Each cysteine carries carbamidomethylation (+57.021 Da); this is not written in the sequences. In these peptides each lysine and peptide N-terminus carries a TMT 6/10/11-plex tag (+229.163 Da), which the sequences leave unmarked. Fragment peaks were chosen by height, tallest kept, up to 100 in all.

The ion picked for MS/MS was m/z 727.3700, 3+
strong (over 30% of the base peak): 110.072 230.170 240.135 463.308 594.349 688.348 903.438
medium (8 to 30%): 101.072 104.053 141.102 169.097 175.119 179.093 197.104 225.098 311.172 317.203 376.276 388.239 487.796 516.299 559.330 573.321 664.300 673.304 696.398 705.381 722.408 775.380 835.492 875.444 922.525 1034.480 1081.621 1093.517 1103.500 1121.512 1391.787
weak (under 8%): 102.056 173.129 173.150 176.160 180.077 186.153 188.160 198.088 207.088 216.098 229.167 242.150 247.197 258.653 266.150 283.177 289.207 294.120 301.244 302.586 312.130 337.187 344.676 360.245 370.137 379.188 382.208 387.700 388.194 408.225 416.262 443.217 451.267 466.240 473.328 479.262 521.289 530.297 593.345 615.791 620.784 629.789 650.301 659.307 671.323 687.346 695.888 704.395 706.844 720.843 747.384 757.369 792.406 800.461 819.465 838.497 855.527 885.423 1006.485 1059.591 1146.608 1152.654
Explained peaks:
y1+ +K	376.28
y2+ +S	463.31
y3+ +M	594.35
y4+ +Q	722.41
y5+ +L	835.49
y6+ +S	922.53
y7+ +H	1059.59
y7++	530.30
y8+ +S	1146.61
b1+ +S	317.20
b2+ +A	388.24
b3+ +Q	516.30
b4+ +G	573.32
b5+ +D	688.35
b6+ +S	775.38
b7+ +Q	903.44
b8+ +M	1034.48
b9+ +S	1121.51
b10++ +H	629.79
b11++ +S	673.30
y4-H2O+	704.40
y4-NH3+	705.38
y7-H2O++	521.29
b5-NH3+	671.32
b6-H2O+	757.37
b7-H2O+	885.42
b9-H2O+	1103.50
b10-H2O++	620.78
b11-H2O++	664.30
b12-H2O++	720.84
a1+	289.21
a2+	360.25
a6+	747.38
a7+	875.44
a8+	1006.49
a9+	1093.52
internal SH-CO	197.10
internal SQ-H2O	198.09
internal SH-H2O	207.09
internal SQ	216.10
internal SH	225.10
internal LQ	242.15
internal SHS-H2O	294.12
internal SHS	312.13
internal HSLQ	466.24
immonium Q	101.07
immonium M	104.05
immonium H	110.07
cleaved tag	230.17
Best candidate: SAQGDSQMSHSLQMSK (secure, 99%)
Monoisotopic mass: 2179.0767 Da; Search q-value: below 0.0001; Source protein: Nebulin-related-anchoring protein (Nrap, Q80XB4); Protein positions: 835-850; Order not shown by the fragments: none

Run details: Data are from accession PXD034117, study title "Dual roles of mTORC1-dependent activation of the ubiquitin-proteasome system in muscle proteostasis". The sample was obtained from Mus musculus. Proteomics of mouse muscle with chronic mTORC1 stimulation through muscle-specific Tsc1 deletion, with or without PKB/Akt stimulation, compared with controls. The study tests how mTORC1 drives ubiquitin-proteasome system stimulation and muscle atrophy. Sample details: material: skeletal muscle. Protease used: trypsin. Instrument = Q Exactive HF.